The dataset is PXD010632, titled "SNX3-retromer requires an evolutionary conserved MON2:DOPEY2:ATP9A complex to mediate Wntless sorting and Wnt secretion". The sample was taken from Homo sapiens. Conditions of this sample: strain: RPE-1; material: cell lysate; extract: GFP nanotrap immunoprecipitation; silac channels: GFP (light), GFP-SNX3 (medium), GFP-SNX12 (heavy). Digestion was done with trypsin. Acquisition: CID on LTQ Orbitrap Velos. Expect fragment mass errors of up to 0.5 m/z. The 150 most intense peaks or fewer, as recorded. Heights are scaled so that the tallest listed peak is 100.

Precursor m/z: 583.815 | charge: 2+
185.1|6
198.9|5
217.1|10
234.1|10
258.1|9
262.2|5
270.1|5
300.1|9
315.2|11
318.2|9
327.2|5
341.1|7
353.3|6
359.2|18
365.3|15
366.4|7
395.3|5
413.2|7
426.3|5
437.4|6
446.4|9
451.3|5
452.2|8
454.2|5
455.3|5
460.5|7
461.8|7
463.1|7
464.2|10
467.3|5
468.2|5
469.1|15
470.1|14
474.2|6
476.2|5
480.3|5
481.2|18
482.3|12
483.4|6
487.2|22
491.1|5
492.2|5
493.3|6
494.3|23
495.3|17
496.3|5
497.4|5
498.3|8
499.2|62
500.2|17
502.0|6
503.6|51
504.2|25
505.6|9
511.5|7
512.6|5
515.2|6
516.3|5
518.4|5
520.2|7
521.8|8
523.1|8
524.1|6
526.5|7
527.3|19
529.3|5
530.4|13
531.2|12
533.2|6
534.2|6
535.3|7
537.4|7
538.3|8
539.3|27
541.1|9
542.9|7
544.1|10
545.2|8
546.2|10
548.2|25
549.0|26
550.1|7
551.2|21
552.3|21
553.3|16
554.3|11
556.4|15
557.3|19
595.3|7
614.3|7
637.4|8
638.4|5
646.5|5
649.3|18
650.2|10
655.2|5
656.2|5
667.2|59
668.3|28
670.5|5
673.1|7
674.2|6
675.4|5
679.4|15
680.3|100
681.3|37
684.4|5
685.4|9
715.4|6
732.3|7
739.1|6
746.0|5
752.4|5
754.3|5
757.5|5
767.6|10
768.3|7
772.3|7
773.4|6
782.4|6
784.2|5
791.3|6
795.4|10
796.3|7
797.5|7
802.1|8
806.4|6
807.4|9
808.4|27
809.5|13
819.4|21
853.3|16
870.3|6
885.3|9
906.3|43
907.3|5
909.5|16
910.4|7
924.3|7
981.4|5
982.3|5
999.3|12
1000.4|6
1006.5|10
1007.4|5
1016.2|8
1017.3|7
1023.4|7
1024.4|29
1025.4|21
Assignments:
y3 +TLK[+4.0251]	365.3
y4 +E	494.3
y6 +VS	680.3
y7 +Q	808.4
y8 +T	909.5
y9 +D	1024.4
b3 +AAD	258.1
b4 +T	359.2
b5 +Q	487.2
b8 +VSE	802.1
b4-H2O	341.1
b5-H2O	469.1
b7-H2O	655.2
b8-H2O	784.2
b9-H2O	885.3
b10-NH3	999.3
y6 isotope	681.3
y7 isotope	809.5
y8 isotope	910.4
b10-NH3 isotope	1000.4
y9 isotope	1025.4
Sequence: AADTQVSETLK[+4.0251]
Probability correct: 99%
Modifications: a SILAC label on K11 | Elemental formula: C48H79[2H]4N13O20 | Protein: Stalled ribosome sensor GCN1 (GCN1, Q92616) | Location: 2-12 | Residues whose order the peaks leave open: V6-S7, T9-K11